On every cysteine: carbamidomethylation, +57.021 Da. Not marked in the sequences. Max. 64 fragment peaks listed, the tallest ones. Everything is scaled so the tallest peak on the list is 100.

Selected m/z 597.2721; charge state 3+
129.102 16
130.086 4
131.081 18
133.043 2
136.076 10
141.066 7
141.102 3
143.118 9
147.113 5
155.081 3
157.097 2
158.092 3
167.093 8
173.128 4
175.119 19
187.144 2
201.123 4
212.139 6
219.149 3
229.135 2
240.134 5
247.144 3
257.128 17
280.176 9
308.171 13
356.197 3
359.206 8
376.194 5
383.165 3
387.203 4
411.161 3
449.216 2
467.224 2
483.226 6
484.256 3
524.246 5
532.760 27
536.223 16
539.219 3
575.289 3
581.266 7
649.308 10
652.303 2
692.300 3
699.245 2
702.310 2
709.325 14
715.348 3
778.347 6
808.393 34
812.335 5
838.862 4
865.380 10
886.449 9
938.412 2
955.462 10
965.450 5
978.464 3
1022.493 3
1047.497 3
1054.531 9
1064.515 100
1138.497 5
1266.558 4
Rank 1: ISDAHQCLSEICSNR (99%)
Modified residues: only the fixed ones; Monoisotopic mass: 1788.7883 Da; Precursor error: +3.4 ppm; Intensity explained: 22%; Backbone bonds with an ion: 12 of 14; Order not fixed by the main ion series: D3-A4, S13-N14
What each peak is: 133.043: imm C(cam); 158.092: y1-17; 173.128: a2; 175.119: y1; 201.123: b2; 376.194: y3; 411.161: int SDAH; 524.246: b5; 536.223: y4; 649.308: y5; 652.303: b6; 702.310: y11(2+); 778.347: y6; 812.335: b7; 838.862: y14(2+); 865.380: y7; 978.464: y8; 1138.497: y9; 1266.558: y10

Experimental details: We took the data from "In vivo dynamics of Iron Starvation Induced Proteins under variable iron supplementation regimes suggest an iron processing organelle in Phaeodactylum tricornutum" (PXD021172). The sample was obtained from Phaeodactylum tricornutum. The sample: material: cells. Protease for the digest: trypsin. Data acquired on Q Exactive Plus.